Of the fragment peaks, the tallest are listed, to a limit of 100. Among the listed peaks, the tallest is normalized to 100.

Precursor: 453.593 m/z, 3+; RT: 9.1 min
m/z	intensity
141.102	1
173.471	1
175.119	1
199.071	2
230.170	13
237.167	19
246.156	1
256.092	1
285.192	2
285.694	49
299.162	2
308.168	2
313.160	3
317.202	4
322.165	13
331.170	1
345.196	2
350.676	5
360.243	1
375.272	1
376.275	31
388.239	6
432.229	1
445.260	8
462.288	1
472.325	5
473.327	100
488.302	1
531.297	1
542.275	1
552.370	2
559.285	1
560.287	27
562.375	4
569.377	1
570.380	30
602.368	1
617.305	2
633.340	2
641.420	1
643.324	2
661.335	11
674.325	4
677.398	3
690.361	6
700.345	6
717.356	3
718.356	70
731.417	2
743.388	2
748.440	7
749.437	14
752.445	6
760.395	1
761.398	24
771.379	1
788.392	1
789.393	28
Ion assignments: 473.327 [y2], 718.356 [b6], 285.694 [y3^2], 376.275 [y1], 570.380 [y3], 789.393 [b7], 560.287 [b4], 761.398 [a7], 237.167 [y2^2], 230.170 [intact tag], 661.335 [b5], 445.260 [b3], 690.361 [a6], 388.239 [b2], 700.345 [b6-H2O], 317.202 [b1], 643.324 [b5-H2O], 633.340 [a5], 552.370 [y3-H2O], 360.243 [a2], 542.275 [b4-H2O], 771.379 [b7-H2O], 641.420 [y4]
Top hit: (tmt)-SAGDTGAPPK(tmt)
Match confidence: 99%
Other possibilities: none close
Mods: a TMT 6/10/11-plex tag on the N-terminus and a TMT 6/10/11-plex tag on K10; Calculated mass: 1357.7607 Da; Matched intensity: 81%; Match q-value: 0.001; Taxon: Chaetomium thermophilum; Precursor neutral mass: 1357.757 Da; Peptide ends: one end was not made by the enzyme

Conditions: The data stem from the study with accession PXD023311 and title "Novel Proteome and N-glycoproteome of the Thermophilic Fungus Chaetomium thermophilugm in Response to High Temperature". Sample source (organism): Thermochaetoides thermophila. Recorded for this sample: strain: CGMCC 3.17990; material: mycelium; medium: CCM medium; time: 3 days growth; temperature: 30, 50 and 55 °C mixed in one TMT set; fraction: 13. The proteins were cleaved with trypsin. Instrument and fragmentation method: Q Exactive Plus, HCD.